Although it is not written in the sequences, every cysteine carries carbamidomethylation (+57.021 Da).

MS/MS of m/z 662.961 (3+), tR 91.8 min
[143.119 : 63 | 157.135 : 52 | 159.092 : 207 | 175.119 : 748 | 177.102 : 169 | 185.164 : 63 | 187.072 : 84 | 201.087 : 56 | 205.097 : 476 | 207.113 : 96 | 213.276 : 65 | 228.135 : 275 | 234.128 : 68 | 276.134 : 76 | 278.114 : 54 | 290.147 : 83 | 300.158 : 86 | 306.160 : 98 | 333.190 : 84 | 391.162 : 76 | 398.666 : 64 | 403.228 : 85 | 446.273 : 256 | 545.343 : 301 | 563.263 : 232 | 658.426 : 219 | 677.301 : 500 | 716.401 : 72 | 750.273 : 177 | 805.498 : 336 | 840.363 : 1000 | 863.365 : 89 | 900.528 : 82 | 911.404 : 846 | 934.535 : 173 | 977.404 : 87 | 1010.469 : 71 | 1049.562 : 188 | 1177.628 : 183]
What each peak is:
  175.119 y1
  290.147 y2
  403.228 y3
  563.263 y4
  677.301 y5
  840.363 y6
  911.404 y7
  1010.469 y8
  750.273 b6
  863.365 b7
  977.404 b8
  306.160 a2
  187.072 internal-GE
  228.135 internal-LN
  278.114 internal-YN
  159.092 imm W
Proposed peptide: WFDDGELNVAYNCLDR, 0.99
Mods: only the fixed ones; Monoisotopic mass: 1985.8578 Da; Explained intensity: 58%; Bonds covered: 10 of 15; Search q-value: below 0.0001; From protein: Acetate--CoA ligase (acs, A0ACD4B3K6); Position in protein: 71-86; Measured neutral mass: 1985.861 Da; Stretches of unproven order: W1-E6

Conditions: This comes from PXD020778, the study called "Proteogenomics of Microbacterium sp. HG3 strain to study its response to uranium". The analysed material came from Microbacterium sp. Recorded for this sample: strain: HG3. The digest was prepared with trypsin. Instrument = Q Exactive HF.